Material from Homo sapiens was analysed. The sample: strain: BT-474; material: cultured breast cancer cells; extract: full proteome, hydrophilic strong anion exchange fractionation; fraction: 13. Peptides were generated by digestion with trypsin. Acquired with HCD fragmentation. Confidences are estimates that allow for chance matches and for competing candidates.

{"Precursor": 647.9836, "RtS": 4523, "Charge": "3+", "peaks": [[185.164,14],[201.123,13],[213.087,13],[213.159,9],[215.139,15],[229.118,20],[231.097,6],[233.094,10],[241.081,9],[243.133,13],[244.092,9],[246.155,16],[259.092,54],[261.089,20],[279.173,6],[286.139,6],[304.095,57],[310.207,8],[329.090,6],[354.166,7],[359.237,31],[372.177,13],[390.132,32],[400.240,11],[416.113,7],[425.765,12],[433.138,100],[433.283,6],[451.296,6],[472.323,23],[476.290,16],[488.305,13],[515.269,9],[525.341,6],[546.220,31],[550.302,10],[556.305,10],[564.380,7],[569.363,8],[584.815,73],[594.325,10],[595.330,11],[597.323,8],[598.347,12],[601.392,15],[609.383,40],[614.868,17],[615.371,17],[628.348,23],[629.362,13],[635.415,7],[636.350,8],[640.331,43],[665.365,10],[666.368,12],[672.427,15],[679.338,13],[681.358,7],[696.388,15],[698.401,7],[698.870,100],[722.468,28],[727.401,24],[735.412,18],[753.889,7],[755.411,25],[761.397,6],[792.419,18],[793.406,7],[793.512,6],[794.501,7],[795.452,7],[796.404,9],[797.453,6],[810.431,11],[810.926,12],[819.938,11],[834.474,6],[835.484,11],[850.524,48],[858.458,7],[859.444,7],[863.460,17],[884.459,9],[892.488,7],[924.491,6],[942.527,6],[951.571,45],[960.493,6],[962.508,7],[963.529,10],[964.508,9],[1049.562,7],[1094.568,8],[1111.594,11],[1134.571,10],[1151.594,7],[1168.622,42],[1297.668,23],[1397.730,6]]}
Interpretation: [Carbamyl]-MEEIVEGC[Carbamidomethyl]TGALHILAR
Match confidence: 0.99
Formula: C81H136N24O27S2; Calculated monoisotopic mass: 1940.9448 Da; Observed mass: 1940.929 Da
Labelled peaks: 698.870 is y13^2+, 433.138 is b3, 584.815 is y11^2+, 304.095 is b2, 259.092 is internal EE, 850.524 is y8, 951.571 is y9, 640.331 is y12-H2O^2+, 1168.622 is y11, 609.383 is y5, 546.220 is b4, 359.237 is y3, 722.468 is y6, 755.411 is y14^2+, 1297.668 is y12, 472.323 is y4, 229.118 is internal VE, 476.290 is y9^2+, 246.155 is y2, 215.139 is internal EI-CO, 185.164 is internal IV-CO, 201.123 is internal VE-CO, 372.177 is internal EEI, 243.133 is internal EI, 810.926 is y15-H2O^2+, 425.765 is y8^2+, 1111.594 is y10, 819.938 is y15^2+, 556.305 is y10^2+, 884.459 is y16^2+, 213.159 is internal IV, 241.081 is internal EE-H2O, 1094.568 is y10-NH3, 1151.594 is y11-NH3, 354.166 is internal EEI-H2O, 231.097 is internal EE-CO, 286.139 is internal VEG